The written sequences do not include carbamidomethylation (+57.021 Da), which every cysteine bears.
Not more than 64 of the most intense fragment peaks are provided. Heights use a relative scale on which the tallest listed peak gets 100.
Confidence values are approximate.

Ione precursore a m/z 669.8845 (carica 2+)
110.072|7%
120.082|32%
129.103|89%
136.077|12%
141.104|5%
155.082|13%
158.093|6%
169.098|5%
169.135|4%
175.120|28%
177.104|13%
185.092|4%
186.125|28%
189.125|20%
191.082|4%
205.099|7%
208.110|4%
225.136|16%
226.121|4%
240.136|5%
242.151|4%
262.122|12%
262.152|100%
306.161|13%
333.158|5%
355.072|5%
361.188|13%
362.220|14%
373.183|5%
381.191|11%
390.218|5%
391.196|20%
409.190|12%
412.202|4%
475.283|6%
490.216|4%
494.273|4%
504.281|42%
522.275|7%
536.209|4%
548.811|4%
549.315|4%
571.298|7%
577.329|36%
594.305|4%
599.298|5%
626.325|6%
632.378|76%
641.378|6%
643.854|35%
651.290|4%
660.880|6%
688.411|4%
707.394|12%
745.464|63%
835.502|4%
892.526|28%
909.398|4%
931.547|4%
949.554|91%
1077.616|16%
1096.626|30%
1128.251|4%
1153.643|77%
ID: GKGFGFIKLESR, probability 0.99
Calculated mass: 1337.7456 Da
Precursor error: +6.6 ppm
Matched intensity: 72%
Bond coverage: 11 of 11
From protein: Splicing factor, proline- and glutamine-rich (SFPQ, P23246)
Neutral mass: 1337.754 Da
Order taken from the database: none
Fragment ions: 120.082 immonium F, 158.093 y1-NH3, 169.098 b2-NH3, 175.120 y1, 177.104 GF-CO internal, 186.125 b2, 205.099 GF internal, 225.136 b3-H2O, 226.121 b3-NH3, 262.122 GFG internal, 262.152 y2, 362.220 a4, 373.183 y3-H2O, 390.218 b4, 391.196 y3, 409.190 GFGF internal, 475.283 y8++, 504.281 y4, 548.811 y9++, 549.315 y9++ isotope, 577.329 y10++, 594.305 b6, 632.378 y5, 641.378 y11++, 660.880 precursor-H2O++, 707.394 b7, 745.464 y6, 892.526 y7, 931.547 b9-NH3, 949.554 y8, 1077.616 b10, 1096.626 y9, 1153.643 y10

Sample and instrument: The sample originates from Homo sapiens. The protease here was trypsin. Peptides were fragmented with HCD.